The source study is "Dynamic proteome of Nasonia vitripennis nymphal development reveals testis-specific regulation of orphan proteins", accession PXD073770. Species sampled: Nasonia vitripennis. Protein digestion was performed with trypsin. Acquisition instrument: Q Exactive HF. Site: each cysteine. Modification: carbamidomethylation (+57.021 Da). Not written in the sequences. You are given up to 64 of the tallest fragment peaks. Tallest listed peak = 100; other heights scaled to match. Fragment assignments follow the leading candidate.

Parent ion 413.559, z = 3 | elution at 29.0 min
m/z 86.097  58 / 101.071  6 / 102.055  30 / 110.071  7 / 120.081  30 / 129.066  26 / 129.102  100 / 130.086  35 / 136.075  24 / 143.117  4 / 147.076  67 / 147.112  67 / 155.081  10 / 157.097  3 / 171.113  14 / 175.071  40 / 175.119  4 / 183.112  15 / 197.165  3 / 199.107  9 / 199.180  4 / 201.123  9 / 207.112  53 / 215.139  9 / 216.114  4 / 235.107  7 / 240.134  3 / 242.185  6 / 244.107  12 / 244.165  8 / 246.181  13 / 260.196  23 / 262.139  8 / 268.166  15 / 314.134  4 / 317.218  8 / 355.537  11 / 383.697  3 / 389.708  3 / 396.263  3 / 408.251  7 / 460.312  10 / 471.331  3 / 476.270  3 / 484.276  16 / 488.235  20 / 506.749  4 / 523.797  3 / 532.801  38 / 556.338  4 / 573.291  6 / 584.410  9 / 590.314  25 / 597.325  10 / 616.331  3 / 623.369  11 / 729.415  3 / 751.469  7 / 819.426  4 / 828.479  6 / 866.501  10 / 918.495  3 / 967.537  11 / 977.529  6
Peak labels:
129.102 y1-H2O
147.112 y1
147.076 a2
86.097 L/I immonium
175.071 b2
532.801 y9^2
130.086 y1-NH3
136.075 Y immonium
484.276 y8^2
171.113 int PT-CO
246.181 y2
355.537 y9^3
967.537 y8
623.369 y5
460.312 y4
866.501 y7
199.107 int PT
215.139 int TL
751.469 y6
314.134 int PTD
523.797 y9-H2O^2
Ranked matches:
#1 SSPTDKYTLVK | very high, 99%
Mods: none
Molecular formula: C55H91N13O19
Calculated mass: 1237.6554 Da
Cleavages seen: 8 of 10
Precursor neutral mass: 1237.655 Da
Order taken from the database: T8-L9
Likely interfering peptide: KLGIVLKPEDK/3 at m/z 413.93, with b2 242.185, y2 262.139, y4 488.235, y5 616.331, y6 729.415, y7 828.479